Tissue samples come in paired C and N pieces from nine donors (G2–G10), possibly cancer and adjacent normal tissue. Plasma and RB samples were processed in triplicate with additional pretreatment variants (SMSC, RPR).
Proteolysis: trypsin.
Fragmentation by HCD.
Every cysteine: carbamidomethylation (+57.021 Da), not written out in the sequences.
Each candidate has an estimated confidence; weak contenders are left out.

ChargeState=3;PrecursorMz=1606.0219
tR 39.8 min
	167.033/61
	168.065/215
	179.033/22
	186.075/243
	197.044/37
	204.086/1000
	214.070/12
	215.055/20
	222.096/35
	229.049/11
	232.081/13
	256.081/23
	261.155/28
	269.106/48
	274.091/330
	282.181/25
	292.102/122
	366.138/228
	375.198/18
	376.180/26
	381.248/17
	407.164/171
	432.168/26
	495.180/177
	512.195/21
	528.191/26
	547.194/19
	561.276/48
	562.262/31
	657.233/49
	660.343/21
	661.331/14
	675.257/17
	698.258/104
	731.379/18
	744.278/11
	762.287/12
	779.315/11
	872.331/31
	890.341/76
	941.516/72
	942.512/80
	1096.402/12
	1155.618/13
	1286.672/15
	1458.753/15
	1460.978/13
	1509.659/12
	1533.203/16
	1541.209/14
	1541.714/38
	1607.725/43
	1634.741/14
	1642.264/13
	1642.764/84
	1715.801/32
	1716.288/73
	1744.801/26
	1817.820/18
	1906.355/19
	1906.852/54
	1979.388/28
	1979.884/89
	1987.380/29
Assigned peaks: -
Candidates: unknown
Measured neutral mass: 4815.044 Da